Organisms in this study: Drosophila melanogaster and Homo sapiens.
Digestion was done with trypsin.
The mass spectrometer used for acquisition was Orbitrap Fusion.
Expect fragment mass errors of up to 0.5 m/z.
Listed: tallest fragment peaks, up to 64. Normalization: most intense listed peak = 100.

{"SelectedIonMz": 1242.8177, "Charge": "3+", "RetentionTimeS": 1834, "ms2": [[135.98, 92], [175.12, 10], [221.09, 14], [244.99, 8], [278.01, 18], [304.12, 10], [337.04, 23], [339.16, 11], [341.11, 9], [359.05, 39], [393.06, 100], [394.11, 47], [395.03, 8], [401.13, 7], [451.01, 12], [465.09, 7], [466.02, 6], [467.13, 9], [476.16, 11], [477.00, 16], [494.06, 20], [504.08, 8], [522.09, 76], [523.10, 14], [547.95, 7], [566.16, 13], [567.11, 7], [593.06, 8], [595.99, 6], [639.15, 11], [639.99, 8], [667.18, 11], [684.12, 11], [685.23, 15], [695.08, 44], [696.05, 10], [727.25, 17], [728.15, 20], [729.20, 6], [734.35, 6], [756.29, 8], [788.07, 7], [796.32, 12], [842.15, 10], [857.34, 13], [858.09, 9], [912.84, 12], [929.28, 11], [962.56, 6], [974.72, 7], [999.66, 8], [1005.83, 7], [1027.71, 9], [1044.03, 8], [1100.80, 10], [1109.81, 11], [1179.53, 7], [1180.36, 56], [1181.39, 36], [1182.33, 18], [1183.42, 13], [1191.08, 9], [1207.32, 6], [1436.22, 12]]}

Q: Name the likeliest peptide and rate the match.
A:
1) [+42.0106]-MYGGDEYATNSDYYDDYAHTGDPQLDMEYER | 99%

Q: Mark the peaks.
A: 135.98: imm(Y), 175.12: y1, 304.12: y2, 337.04: b2, 451.01: b4, 465.09: b8^2, 467.13: y3, 566.16: b5, 667.18: a6, 695.08: b6, 696.05: b6 iso1, 727.25: y5, 842.15: y6, 912.84: y15^2, 929.28: b8, 1027.71: y17^2, 1109.81: y18^2, 1180.36: y9, 1181.39: y9 iso1, 1191.08: y19^2, 1207.32: b21-H2O^2

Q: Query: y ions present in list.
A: y1, y2, y3, y5, y6, y9, y15, y17, y18 and y19.